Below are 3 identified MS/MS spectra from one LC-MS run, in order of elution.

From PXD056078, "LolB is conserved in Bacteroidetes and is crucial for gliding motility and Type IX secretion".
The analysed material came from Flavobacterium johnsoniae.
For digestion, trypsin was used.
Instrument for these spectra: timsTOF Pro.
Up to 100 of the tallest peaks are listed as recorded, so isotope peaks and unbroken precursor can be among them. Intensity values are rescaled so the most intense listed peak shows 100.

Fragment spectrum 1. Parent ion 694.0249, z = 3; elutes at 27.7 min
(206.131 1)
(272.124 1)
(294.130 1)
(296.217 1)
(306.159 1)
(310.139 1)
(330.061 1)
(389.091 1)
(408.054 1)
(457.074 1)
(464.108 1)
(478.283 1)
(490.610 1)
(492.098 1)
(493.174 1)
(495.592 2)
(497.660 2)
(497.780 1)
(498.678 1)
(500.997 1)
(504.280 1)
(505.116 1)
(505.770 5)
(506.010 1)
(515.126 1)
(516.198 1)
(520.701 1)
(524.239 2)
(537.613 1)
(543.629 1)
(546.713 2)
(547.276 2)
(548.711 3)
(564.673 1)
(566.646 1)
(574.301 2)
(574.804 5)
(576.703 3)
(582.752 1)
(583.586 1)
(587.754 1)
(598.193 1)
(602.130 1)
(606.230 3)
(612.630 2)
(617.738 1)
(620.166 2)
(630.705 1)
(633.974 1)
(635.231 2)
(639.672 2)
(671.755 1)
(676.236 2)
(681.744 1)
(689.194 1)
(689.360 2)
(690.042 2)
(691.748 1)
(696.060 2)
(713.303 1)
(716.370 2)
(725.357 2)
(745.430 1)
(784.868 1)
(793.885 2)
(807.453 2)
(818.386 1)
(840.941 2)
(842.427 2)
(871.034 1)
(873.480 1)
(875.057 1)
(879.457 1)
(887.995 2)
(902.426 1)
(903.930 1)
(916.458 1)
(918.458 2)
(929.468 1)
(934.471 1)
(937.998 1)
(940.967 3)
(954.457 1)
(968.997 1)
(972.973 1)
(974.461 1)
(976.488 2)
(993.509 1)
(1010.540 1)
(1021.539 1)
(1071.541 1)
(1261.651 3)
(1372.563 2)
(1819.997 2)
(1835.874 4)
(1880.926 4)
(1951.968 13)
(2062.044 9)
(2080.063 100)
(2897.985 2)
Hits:
* KAAEFLGTDHHEIHFTVK, high
Mass error: -0.4 ppm | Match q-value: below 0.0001 | Measured neutral mass: 2079.053 Da
What each peak is:
873.48 y7
1010.54 y8
505.77 y8++
574.30 y9++
840.94 y14++
1880.93 y16
940.97 y16++
1951.97 y17
976.49 y17++
547.28 b5
725.36 b13++
793.89 b14++
993.51 y8-NH3
784.87 b14-H2O++
2080.06 precursor

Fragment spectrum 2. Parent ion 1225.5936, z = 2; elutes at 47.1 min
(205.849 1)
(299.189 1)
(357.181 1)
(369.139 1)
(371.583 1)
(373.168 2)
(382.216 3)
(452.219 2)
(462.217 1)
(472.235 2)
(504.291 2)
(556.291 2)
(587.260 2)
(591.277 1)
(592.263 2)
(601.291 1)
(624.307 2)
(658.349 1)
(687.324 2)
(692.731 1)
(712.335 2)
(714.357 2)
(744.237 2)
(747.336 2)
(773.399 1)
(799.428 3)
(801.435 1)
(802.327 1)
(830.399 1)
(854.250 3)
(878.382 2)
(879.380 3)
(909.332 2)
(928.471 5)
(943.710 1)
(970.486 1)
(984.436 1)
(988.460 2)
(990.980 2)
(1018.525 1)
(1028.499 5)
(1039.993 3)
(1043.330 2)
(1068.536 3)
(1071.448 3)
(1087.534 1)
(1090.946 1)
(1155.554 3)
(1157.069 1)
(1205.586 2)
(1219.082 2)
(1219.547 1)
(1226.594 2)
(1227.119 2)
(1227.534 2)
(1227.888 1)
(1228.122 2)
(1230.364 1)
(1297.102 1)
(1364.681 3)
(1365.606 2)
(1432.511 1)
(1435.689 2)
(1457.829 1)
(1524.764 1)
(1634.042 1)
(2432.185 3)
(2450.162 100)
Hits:
* VTDGVVDLESAPIYLSAEEEEGK, high
Mass error: -0.9 ppm | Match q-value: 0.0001 | Measured neutral mass: 2449.173 Da
What each peak is:
462.22 y4
591.28 y5
878.38 y8
1364.68 y12
1435.69 y13
373.17 b4
472.24 b5
799.43 b8
928.47 b9
1068.54 b11-H2O

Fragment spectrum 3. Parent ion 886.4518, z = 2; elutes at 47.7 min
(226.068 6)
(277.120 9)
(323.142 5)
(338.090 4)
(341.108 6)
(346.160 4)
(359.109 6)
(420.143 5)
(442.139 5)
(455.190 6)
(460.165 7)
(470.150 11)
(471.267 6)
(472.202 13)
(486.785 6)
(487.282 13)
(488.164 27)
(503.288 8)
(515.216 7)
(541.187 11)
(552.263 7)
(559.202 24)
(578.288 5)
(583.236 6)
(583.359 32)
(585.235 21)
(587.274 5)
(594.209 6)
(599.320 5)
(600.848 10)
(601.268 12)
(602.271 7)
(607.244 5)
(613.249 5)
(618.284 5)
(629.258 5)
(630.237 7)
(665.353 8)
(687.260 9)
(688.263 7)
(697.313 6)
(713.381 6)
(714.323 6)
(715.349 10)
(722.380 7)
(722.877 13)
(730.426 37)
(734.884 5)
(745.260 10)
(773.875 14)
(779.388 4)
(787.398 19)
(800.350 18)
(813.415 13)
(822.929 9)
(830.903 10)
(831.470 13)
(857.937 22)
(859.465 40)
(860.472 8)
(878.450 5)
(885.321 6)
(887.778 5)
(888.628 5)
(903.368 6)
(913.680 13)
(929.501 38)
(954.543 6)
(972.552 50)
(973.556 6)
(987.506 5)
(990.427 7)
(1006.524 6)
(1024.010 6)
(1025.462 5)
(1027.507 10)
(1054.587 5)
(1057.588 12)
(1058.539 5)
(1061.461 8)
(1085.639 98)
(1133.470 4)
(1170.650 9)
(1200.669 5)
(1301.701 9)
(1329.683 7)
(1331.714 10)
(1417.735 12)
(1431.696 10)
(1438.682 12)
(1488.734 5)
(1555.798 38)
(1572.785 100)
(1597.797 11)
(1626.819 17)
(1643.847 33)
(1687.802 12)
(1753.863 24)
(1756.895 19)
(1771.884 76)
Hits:
* QYYFLQPLTSNIER, high
Mass error: -2.8 ppm | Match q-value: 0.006 | Measured neutral mass: 1770.889 Da
What each peak is:
929.50 y8
1170.65 y10
1643.85 y13
455.19 b3
715.35 b5
1597.80 b13
1626.82 y13-NH3
813.42 y13-H2O++
585.24 b4-NH3